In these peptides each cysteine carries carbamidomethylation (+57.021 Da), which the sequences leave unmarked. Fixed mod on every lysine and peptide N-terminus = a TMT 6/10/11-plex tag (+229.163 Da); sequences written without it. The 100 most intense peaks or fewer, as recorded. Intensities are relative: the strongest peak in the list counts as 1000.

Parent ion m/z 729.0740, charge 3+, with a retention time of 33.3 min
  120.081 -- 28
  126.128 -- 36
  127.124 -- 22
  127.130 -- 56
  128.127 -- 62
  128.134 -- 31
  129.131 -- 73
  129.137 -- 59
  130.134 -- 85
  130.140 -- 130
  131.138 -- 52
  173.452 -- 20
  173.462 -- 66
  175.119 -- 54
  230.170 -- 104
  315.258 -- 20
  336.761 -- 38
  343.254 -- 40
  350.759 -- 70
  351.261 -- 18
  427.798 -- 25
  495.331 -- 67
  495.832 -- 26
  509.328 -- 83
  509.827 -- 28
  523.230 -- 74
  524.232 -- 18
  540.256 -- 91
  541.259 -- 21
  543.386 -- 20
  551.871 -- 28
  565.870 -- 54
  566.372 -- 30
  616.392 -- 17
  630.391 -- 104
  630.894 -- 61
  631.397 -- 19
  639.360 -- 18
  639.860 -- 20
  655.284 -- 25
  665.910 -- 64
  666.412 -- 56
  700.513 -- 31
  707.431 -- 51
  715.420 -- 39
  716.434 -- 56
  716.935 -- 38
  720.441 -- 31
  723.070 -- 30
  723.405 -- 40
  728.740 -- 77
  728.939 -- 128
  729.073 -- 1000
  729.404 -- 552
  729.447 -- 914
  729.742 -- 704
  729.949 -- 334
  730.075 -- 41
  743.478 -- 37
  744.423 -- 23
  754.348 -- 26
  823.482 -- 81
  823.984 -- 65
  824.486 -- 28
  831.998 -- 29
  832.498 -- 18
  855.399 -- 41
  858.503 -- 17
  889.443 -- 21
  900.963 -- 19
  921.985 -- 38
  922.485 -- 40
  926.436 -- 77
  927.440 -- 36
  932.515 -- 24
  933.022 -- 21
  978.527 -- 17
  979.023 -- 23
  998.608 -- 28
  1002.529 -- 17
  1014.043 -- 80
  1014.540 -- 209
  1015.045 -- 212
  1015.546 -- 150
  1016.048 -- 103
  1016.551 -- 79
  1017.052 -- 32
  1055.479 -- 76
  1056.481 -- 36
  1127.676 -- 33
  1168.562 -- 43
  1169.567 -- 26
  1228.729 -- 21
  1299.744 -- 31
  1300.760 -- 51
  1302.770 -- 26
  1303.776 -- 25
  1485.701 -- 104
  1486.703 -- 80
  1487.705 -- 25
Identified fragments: imm. F at 120.081, reporter ion at 126.128, reporter ion at 127.124, reporter ion at 127.130, reporter ion at 128.127, reporter ion at 128.134, reporter ion at 129.131, reporter ion at 129.137, reporter ion at 130.134, reporter ion at 130.140, reporter ion at 131.138, y1 at 175.119, tag ion at 230.170, a1 at 315.258, b1 at 343.254, b2^2+ at 350.759, b2^2+ M+1 at 351.261, b4^2+ at 427.798, b5^2+ at 509.328, b5^2+ M+1 at 509.827, y3-NH3 at 523.230, y3-NH3 M+1 at 524.232, y3 at 540.256, y3 M+1 at 541.259, b6^2+ at 565.870, b6^2+ M+1 at 566.372, b7^2+ at 630.391, b7^2+ M+1 at 630.894, b7^2+ M+2 at 631.397, y4 at 655.284, b8^2+ at 665.910, b8^2+ M+1 at 666.412, b2 at 700.513, b9-H2O^2+ at 707.431, b9^2+ at 716.434, b9^2+ M+1 at 716.935, precursor-H2O^3+ at 723.070, precursor-H2O^3+ M+1 at 723.405, precursor^3+ at 729.073, precursor^3+ M+1 at 729.404, precursor^3+ M+2 at 729.742, precursor^3+ M+3 at 730.075, y5 at 754.348, b11^2+ at 823.482, b11^2+ M+1 at 823.984, b11^2+ M+2 at 824.486, y6 at 855.399, y13^2+ at 921.985, y13^2+ M+1 at 922.485, y7 at 926.436, y7 M+1 at 927.440, b12^2+ at 932.515, b12^2+ M+1 at 933.022, y8 at 1055.479, y8 M+1 at 1056.481, y9 at 1168.562, y9 M+1 at 1169.567, y12 at 1485.701, y12 M+1 at 1486.703, y12 M+2 at 1487.705
What it could be: {"LKPGYLEATVDW(diox)FR": "fairly high"}
Modified residues: dioxidation on W12 | Chemical formula: C97[13C]8H159N21[15N]2O27 | Calculated monoisotopic mass: 2184.1985 Da | Precursor error: +0.8 ppm | Intensity explained: 62% | Order taken from the database: P3-G4

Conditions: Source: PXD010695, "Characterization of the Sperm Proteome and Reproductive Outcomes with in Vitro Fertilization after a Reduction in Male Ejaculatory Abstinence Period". The specimen is from Homo sapiens. Experimental condition: material: sperm from semen; clinical group: normal. Digestion of the proteins employed trypsin. The fragmentation method was HCD, and the measurements were made on Orbitrap Fusion.